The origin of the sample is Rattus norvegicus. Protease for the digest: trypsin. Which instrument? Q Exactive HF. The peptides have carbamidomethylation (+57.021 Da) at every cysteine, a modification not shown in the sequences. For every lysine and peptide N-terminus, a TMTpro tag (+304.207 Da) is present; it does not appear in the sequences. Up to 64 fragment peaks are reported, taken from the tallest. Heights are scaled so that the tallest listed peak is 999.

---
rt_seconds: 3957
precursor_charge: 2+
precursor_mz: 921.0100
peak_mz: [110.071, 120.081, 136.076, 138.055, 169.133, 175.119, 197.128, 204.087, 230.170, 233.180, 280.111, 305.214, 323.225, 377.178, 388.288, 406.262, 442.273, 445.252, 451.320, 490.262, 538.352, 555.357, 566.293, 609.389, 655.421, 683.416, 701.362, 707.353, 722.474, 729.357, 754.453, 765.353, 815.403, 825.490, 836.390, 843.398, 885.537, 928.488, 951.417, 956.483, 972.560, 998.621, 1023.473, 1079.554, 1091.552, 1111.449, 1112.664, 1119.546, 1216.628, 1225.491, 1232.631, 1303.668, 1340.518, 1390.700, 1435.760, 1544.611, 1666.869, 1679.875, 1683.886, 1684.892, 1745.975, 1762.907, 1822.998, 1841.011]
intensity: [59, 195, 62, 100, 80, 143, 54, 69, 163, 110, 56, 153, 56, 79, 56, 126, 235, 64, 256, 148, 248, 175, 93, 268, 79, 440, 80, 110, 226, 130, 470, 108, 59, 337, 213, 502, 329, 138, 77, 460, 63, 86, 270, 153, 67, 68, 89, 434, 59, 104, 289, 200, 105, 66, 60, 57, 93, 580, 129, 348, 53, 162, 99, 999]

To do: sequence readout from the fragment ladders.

The precursor ion (m/z 921.0100, charge 2+) has a neutral mass of 1840.005 Da.

Beginning at water plus a proton (19.018), read the y ions from the C-terminus:
y1 451.320: +432.302 = K(+304.21)
y2 538.352: +87.032 = S
y3 609.389: +71.037 = A
y4 722.474: +113.085 = L/I
y5 885.537: +163.063 = Y
y6 998.621: +113.084 = L/I
y7 1112.664: +114.043 = N
y9 1435.760: +323.096 = a gap that may be C(+57.02) + Y (this step gives no order)
From the end of the y ladder to the whole peptide (MH+): 405.25 = T with the terminal +304.21

The b ladder begins at 1.007 (a proton) and is read from the N-terminus:
b1 406.262: +405.255 = T with the terminal +304.21
b2 566.293: +160.031 = C(+57.02)
b3 729.357: +163.064 = Y
b4 843.398: +114.041 = N
b5 956.483: +113.085 = L/I
b6 1119.546: +163.063 = Y
b7 1232.631: +113.085 = L/I
b8 1303.668: +71.037 = A
b9 1390.700: +87.032 = S
Gap from the last b ion to MH+ - H2O: 432.30 = K(+304.21)

The sequence assigned to this spectrum is TCYNIYLASK, and its computed mass is 1840.005 Da. The mass differences alone cannot distinguish L from I.

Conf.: 0.99
Peaks accounted for: 1841.011 is precursor, 843.398 is b4, 956.483 is b5, 1119.546 is b6, 885.537 is y5, 1232.631 is b7, 609.389 is y3, 451.320 is y1, 538.352 is y2, 722.474 is y4, 1303.668 is b8, 305.214 is intact tag, 928.488 is a5, 729.357 is b3, 406.262 is b1, 566.293 is b2, 1112.664 is y7, 998.621 is y6, 701.362 is a3, 1091.552 is a6, 1390.700 is b9, 136.076 is imm Y, 1435.760 is y9, 815.403 is a4